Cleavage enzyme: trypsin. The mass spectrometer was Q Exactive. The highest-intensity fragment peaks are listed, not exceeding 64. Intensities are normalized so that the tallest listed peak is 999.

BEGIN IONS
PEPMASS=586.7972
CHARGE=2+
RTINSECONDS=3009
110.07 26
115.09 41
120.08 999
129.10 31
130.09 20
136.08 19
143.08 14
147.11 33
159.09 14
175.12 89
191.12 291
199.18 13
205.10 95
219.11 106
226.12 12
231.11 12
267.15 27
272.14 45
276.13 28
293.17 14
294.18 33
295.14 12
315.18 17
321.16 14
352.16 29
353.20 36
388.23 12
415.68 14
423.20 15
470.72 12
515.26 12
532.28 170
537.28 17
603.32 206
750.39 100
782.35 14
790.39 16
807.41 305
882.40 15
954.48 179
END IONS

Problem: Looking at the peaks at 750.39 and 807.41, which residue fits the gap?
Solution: Subtraction gives 57.02, which matches the residue mass of glycine (G) (57.02).

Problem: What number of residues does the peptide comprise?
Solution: Number of residues: 11.

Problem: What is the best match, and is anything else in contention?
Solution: AFFGFAGSVNR (confidence 99%)

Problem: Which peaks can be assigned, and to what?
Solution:
mz,ion
175.12,y1 +R
388.23,y3 +VN
532.28,y5 +GS
603.32,y6 +A
750.39,y7 +F
807.41,y8 +G
954.48,y9 +F
219.11,b2 +AF
423.20,b4 +FG
272.14,y2-NH3
515.26,y5-NH3
790.39,y8-NH3
191.12,a2
205.10,int. FG
267.15,int. FF-CO
276.13,int. GFA
295.14,int. FF
352.16,int. FFG
120.08,immonium F

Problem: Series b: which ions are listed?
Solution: b2 and b4.

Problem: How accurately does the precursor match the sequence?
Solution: With a calculated m/z of 586.7960, the error comes to +2.0 ppm.

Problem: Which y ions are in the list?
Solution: y1, y3, y5, y6, y7, y8 and y9.

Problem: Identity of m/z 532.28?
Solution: m/z 532.28 is assigned as y5, that is, the last 5 residues (GSVNR), charge 1+.